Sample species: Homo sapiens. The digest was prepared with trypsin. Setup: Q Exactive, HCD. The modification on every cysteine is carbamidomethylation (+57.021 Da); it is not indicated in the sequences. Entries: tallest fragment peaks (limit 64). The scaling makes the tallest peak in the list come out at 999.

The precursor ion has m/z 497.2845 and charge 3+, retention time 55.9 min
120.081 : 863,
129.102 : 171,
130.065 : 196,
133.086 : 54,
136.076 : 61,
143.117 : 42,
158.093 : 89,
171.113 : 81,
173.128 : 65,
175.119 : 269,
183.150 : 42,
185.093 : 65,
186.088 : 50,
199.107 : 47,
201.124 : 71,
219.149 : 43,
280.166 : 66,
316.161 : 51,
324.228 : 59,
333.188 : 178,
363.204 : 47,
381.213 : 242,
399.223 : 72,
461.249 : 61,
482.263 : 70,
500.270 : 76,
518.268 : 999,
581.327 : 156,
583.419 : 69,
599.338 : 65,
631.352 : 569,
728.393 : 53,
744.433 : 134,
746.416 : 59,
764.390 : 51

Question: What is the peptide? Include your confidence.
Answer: TPSLTVFLLGQSAR [99%]

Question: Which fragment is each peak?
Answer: imm(F) = 120.081; y1-17 = 158.093; a2 = 171.113; int SL-28 = 173.128; y1 = 175.119; int PS = 185.093; int GQ = 186.088; b2 = 199.107; int SL = 201.124; y3-17 = 316.161; y3 = 333.188; b4-18 = 381.213; b4 = 399.223; y4 = 461.249; b5-18 = 482.263; b5 = 500.270; y5 = 518.268; b6-18 = 581.327; b6 = 599.338; y6 = 631.352; b7-18 = 728.393; y7 = 744.433; b7 = 746.416

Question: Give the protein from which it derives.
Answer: DNA-directed RNA polymerase II subunit RPB1 (POLR2A, P24928), residues 1136 to 1149.